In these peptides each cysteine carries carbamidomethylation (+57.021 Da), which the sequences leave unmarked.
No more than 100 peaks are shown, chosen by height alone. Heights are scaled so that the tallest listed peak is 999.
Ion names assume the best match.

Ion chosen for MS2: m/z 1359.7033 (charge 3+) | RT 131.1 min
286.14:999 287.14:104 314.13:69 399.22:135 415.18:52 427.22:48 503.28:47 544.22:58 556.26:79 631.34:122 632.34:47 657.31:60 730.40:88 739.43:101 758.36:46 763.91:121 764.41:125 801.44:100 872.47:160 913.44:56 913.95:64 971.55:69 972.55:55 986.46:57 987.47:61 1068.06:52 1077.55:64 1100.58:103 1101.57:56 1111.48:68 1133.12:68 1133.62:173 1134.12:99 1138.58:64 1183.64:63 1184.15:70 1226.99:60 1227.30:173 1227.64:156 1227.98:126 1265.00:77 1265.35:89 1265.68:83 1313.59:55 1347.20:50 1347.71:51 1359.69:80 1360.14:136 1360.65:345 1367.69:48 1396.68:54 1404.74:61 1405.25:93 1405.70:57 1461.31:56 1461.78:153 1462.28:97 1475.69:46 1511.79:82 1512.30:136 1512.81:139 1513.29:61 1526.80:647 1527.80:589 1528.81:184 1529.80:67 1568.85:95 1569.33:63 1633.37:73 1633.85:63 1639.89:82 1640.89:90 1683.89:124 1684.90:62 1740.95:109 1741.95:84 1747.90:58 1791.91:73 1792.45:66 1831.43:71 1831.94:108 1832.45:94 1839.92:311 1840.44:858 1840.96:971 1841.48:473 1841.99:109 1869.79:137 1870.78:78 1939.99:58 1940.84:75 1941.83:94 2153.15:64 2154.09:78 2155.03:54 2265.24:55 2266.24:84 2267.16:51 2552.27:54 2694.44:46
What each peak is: 503.28 y4; 631.34 y5; 730.40 y6; 801.44 y7; 872.47 y8; 971.55 y9; 1100.58 y10; 1526.80 y14; 763.91 y14++; 1639.89 y15; 1740.95 y16; 2265.24 y21; 1133.12 y21++; 1183.64 y22++; 1347.20 y25++; 1404.74 y26++; 1511.79 y28++; 1747.90 y32++; 1839.92 y34++; 286.14 b3; 399.22 b4; 1831.43 y34-NH3++; 1138.58 b11-H2O; 314.13 int(PSE); 415.18 int(PSET); 427.22 int(LPSE); 544.22 int(PSETE); 556.26 int(PSELE); 657.31 int(PSETEL); 287.14 b3 isotope; 632.34 y5 isotope; 764.41 y14++ isotope; 972.55 y9 isotope; 1101.57 y10 isotope; 1133.62 y21++ isotope; 1134.12 y21++ 2nd isotope; 1184.15 y22++ isotope; 1405.25 y26++ isotope; 1512.30 y28++ isotope; 1512.81 y28++ 2nd isotope; 1527.80 y14 isotope; 1528.81 y14 2nd isotope; 1640.89 y15 isotope; 1741.95 y16 isotope; 2266.24 y21 isotope
Match: DAVLPSETELTLDNNVTPAKDITLPSELEVAAVQIENK
Probability correct: 0.99
Mods: none
Elemental formula: C177H294N44O65
Theoretical neutral mass: 4076.1053 Da
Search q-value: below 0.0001
Order taken from the database: D1-V3, P5-S6, E7-L10, T11-L12, N14-V16, P18-I22, P25-L28, I35-K38

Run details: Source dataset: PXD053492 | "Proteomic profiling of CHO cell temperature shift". This one is from Cricetulus griseus. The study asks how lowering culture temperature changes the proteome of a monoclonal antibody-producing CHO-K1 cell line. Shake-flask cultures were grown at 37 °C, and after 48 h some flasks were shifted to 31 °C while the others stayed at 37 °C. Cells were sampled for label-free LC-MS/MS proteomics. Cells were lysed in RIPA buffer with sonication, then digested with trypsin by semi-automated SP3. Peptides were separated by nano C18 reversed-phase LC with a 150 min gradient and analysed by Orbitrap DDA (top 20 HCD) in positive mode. Sample details: strain: CHO-K1 (monoclonal antibody producing); material: cells; medium: SFM-II; treatment: temperature shift to 31 °C. Peptides were produced with trypsin as the protease. MS2 spectra: HCD, acquired on Orbitrap Eclipse.